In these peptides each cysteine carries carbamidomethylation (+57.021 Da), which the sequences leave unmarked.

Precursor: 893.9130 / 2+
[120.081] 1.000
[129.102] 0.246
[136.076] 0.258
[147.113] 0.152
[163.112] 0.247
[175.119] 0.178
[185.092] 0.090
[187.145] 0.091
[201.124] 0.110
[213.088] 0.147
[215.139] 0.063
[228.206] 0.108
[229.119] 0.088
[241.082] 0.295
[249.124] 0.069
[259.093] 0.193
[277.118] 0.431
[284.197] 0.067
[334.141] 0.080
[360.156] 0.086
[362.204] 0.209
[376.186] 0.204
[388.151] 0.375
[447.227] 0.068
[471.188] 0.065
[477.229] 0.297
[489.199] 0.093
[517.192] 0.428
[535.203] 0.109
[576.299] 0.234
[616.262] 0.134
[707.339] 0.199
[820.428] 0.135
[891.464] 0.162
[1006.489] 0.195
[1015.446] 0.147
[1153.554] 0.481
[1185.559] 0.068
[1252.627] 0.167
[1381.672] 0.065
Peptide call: (+42.01)-TDFEVFDALMVDSQK
Match probability: 30%
Competing matches: none close
Observed mass: 1785.811 Da
Identified fragments:
Imm-F	120.081
y1-H2O	129.102
y1	147.113
internal EV-CO	201.124
internal EV	229.119
b2-H2O	241.082
internal FE-CO	249.124
b2	259.093
internal FE	277.118
internal FDA	334.141
y3	362.204
internal FEV	376.186
b3-H2O	388.151
internal FDAL	447.227
y4	477.229
b4-H2O	517.192
b4	535.203
y5	576.299
b5-H2O	616.262
y6	707.339
y7	820.428
y8	891.464
y9	1006.489
y10	1153.554
y11	1252.627
y12	1381.672

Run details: Taxonomy: Homo sapiens. The study asks how acute myeloid leukemia cells become resistant to venetoclax and gilteritinib, with RAS pathway stimulation as the suspected cause. Kinome profiling by multiplexed kinase inhibitor bead enrichment compared MOLM-14 cells with wild type or G12C-mutant NRAS, either treatment-naive or venetoclax resistant. The sample: strain: MOLM-14; material: cells; genotype: NRAS G12C; extract: multiplexed kinase inhibitor bead enrichment. The protein sample was treated with trypsin for digestion. Fragmentation by HCD; spectra measured on Q Exactive HF.